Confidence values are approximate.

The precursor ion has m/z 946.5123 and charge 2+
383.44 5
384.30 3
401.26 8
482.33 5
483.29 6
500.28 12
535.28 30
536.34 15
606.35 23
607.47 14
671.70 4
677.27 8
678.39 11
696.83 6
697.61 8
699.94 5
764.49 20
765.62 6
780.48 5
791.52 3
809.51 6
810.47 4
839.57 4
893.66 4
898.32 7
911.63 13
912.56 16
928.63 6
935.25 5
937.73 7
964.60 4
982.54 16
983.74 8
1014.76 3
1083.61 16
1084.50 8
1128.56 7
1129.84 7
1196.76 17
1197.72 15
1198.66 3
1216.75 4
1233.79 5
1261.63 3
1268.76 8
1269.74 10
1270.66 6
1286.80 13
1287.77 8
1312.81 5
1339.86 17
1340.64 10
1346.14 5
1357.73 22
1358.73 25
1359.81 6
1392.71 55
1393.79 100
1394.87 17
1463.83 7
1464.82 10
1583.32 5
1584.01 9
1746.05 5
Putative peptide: VDTIAPVITAFSAAPGAYK (secure, 99%)
Modified residues: none | Formula: C88H138N20O26 | Calculated mass: 1891.0091 Da | Mass error: +0.5 ppm | Intensity explained: 50% | Measured neutral mass: 1891.010 Da
Interpreted peaks:
383.44 5 none
384.30 3 none
401.26 8 a4
482.33 5 b5-H2O
483.29 6 none
500.28 12 b5
535.28 30 y5
536.34 15 none
606.35 23 y6
607.47 14 none
671.70 4 none
677.27 8 y7
678.39 11 b7-H2O
696.83 6 y14++
697.61 8 none
699.94 5 none
764.49 20 y8
765.62 6 y8 isotope
780.48 5 none
791.52 3 b8-H2O
809.51 6 b8
810.47 4 none
839.57 4 y17++
893.66 4 none
898.32 7 none
911.63 13 y9
912.56 16 none
928.63 6 none
935.25 5 none
937.73 7 p-H2O++
964.60 4 none
982.54 16 y10
983.74 8 y10 isotope
1014.76 3 none
1083.61 16 y11
1084.50 8 y11 isotope
1128.56 7 b11
1129.84 7 none
1196.76 17 y12
1197.72 15 none
1198.66 3 none
1216.75 4 none
1233.79 5 none
1261.63 3 none
1268.76 8 b13-H2O
1269.74 10 none
1270.66 6 none
1286.80 13 b13
1287.77 8 b13 isotope
1312.81 5 none
1339.86 17 b14-H2O
1340.64 10 none
1346.14 5 none
1357.73 22 b14
1358.73 25 none
1359.81 6 none
1392.71 55 y14
1393.79 100 none
1394.87 17 none
1463.83 7 y15
1464.82 10 none
1583.32 5 none
1584.01 9 none
1746.05 5 b18

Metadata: The study's record names Bathymodiolus thermophilus and Bathymodiolus azoricus. The sample: material: gill tissue. Protein cleavage by trypsin. Expect fragment mass errors of up to 0.5 m/z.